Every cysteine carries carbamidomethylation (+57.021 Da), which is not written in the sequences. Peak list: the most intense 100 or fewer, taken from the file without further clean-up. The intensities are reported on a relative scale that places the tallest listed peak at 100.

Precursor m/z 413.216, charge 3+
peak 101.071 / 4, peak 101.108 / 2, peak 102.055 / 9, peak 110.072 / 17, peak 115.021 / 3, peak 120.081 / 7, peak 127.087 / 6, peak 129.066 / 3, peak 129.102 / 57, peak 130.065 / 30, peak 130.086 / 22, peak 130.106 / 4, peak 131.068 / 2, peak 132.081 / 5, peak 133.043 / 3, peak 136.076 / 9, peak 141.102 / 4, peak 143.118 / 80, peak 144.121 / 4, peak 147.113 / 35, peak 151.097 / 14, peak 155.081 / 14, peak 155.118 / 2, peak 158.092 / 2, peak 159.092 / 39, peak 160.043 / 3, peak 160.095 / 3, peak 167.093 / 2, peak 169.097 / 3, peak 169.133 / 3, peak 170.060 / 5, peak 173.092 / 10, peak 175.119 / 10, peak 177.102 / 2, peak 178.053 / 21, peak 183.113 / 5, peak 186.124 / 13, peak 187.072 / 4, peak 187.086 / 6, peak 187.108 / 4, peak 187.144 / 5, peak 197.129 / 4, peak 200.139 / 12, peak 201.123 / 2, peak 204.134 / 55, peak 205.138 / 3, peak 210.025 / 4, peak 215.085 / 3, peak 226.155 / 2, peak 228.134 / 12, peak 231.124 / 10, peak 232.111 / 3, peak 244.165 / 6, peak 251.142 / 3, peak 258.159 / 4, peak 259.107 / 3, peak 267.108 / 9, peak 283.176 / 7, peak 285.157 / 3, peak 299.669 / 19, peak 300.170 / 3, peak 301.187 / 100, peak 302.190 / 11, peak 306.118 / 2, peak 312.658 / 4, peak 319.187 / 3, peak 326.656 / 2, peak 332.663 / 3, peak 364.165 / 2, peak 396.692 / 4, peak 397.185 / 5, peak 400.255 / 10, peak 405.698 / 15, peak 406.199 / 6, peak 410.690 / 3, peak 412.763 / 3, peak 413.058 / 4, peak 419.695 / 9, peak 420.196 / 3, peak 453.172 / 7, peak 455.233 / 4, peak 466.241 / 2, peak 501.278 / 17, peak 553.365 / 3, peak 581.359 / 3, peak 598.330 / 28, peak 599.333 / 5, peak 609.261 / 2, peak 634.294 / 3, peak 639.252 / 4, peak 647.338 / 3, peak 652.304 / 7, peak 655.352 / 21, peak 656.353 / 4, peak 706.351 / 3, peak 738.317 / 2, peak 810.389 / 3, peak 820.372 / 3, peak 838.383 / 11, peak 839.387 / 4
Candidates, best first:
#1 AKHEGEWVPGK | secure
Elemental formula: C56H84N16O16; Theoretical neutral mass: 1236.6251 Da; Explained intensity: 50%; Bond coverage: 7 of 10; Protein's organism: Macrostomum lignano
Matched peaks: 101.108 [immonium K]; 102.055 [immonium E]; 110.072 [immonium H]; 129.102 [y1-H2O]; 130.086 [y1-NH3]; 130.106 [y1-H2O isotope]; 147.113 [y1]; 151.097 [y3^2+]; 159.092 [immonium W]; 160.095 [immonium W isotope]; 183.113 [b2-NH3]; 186.124 [y2-H2O]; 187.108 [y2-NH3]; 200.139 [b2]; 204.134 [y2]; 205.138 [y2 isotope]; 283.176 [y3-H2O]; 285.157 [y5-NH3^2+]; 301.187 [y3]; 302.190 [y3 isotope]; 319.187 [b3-H2O]; 326.656 [b6^2+]; 400.255 [y4]; 410.690 [b7-H2O^2+]; 419.695 [b7^2+]; 420.196 [b7^2+ isotope]; 453.172 [internal HEGE]; 466.241 [b4]; 634.294 [b6-H2O]; 652.304 [b6]; 810.389 [a7]; 820.372 [b7-H2O]; 838.383 [b7]; 839.387 [b7 isotope]

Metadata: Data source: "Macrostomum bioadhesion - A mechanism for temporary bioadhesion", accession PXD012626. Biological source: Macrostomum lignano. The sample: strain: DV1; material: adhesive footprints. The proteins had been digested by trypsin. Mass spectrometer Q Exactive, fragmentation HCD.